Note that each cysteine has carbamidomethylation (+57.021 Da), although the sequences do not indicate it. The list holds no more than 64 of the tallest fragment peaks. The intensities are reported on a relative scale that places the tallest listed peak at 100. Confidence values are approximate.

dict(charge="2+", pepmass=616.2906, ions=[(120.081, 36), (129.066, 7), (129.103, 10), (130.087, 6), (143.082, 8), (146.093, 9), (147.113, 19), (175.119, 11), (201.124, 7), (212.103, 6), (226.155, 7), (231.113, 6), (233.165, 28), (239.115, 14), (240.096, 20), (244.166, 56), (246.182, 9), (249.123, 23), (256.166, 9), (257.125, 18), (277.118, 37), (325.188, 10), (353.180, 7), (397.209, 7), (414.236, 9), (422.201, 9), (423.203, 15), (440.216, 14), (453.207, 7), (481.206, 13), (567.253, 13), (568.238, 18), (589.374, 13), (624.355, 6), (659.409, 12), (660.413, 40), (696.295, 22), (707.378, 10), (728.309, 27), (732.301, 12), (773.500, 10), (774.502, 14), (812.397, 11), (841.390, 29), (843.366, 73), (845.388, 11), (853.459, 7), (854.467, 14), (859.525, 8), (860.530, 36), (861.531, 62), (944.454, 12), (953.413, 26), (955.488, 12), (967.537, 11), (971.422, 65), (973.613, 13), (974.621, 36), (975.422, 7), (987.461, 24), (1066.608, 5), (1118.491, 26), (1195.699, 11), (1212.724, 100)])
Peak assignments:
120.08 → Imm-F
175.12 → y1+
233.17 → a2+
423.20 → int. FQF
453.21 → y3+
567.25 → y4+
696.30 → y5+
843.37 → y6+
953.41 → y7-H2O+
971.42 → y7+
1118.49 → y8+
ID: IFQFENYDR
Match probability: 0.99
Calculated monoisotopic mass: 1230.5669 Da | Precursor mass error: -0.2 ppm | Share of listed intensity explained: 26% | Bonds covered: 7 of 8 | Observed mass: 1230.567 Da | Order not fixed by the main ion series: Y7-D8

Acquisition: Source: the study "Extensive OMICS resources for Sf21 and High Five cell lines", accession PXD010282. Species listed for the study: Spodoptera frugiperda and Trichoplusia ni. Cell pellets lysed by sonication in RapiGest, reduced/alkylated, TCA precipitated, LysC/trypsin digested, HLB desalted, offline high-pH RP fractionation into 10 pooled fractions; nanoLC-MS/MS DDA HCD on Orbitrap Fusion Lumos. Conditions of this sample: strain: High Five; material: cells; extract: tryptic peptides, high pH reversed-phase prefractionated; method: MaxQuant Andromeda peak list, HCD FTMS. Digestion of the proteins employed trypsin. Charge deconvolution was applied to those fragments whose charge was readable.